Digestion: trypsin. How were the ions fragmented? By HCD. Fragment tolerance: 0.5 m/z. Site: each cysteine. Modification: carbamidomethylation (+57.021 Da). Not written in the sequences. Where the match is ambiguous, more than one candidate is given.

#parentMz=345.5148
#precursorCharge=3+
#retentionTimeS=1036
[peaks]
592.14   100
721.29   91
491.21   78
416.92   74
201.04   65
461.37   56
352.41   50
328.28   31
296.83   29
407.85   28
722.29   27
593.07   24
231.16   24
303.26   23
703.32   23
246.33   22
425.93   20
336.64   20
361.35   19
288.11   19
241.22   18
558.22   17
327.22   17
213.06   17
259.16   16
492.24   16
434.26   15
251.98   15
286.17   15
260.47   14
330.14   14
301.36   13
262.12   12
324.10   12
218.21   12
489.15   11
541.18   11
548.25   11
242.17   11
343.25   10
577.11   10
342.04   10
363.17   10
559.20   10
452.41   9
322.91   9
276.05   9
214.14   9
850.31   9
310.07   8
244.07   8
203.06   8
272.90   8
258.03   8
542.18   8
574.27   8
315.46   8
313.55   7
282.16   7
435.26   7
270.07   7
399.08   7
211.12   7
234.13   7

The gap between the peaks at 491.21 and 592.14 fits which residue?
The two peaks differ by 100.93; this matches threonine (T), residue mass 101.05.

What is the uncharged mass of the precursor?
Evaluating 3 × (m/z − 1.00728) gives 1033.523 Da.

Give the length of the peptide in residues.
It has 9 residues.

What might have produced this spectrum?
1. IAEETGMKR (0.99)

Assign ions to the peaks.
y2 +KR	303.26
y3 +M	434.26
y4 +G	491.21
y4^2+	246.33
y5 +T	592.14
y5^2+	296.83
y6 +E	721.29
y6^2+	361.35
y7 +E	850.31
y7^2+	425.93
y8^2+ +A	461.37
b5^2+	272.90
b6^2+ +G	301.36
y5-H2O	574.27
a3 or y2-NH3	286.17
y4 isotope	492.24
y5 isotope	593.07
y6 isotope	722.29

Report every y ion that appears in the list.
y2, y3, y4, y5, y6, y7 and y8.